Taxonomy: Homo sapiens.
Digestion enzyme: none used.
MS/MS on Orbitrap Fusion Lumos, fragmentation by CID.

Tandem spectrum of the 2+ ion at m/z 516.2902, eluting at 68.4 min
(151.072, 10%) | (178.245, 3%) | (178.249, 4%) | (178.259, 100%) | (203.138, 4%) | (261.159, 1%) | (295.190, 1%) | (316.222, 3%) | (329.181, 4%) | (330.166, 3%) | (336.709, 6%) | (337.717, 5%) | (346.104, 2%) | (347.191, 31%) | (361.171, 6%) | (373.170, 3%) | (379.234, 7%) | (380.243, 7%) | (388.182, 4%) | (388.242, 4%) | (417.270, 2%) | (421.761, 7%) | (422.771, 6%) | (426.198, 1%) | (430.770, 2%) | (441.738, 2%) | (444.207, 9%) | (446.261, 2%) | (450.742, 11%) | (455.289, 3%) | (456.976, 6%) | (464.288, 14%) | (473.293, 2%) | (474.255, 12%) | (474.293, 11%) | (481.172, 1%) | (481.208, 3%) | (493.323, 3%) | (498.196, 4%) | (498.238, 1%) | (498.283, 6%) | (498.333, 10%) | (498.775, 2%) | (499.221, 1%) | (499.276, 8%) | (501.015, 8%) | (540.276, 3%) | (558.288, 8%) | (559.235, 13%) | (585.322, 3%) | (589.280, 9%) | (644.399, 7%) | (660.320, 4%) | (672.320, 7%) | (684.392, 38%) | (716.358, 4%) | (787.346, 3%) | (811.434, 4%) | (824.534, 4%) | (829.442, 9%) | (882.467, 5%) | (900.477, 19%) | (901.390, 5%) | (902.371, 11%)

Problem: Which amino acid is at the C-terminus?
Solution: L/I = leucine or isoleucine.

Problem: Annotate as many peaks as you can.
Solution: y(2) +AL at 203.138; y(3) +L at 316.222; y(4) +T at 417.270; y(5) +G at 474.293; y(7) +GL at 644.399; b(5) at 388.182; b(7) +GL at 558.288; b(9) +GT at 716.358; b(10) +L at 829.442; b(11) +A at 900.477; b(7)-H2O at 540.276; b(10)-H2O at 811.434; b(11)-H2O at 882.467

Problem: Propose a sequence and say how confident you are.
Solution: SVGGSGLGTLAL
Assignment confidence: 99%

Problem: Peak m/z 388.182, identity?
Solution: What appears at m/z 388.182 is b(5), namely the first 5 residues (SVGGS), charge 1+.

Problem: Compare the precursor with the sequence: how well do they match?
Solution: Referenced to the computed m/z of 516.2902, the error is 0.0 ppm.

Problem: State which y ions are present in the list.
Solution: y2, y3, y4, y5 and y7.

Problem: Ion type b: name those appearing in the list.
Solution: b5, b7, b9, b10 and b11.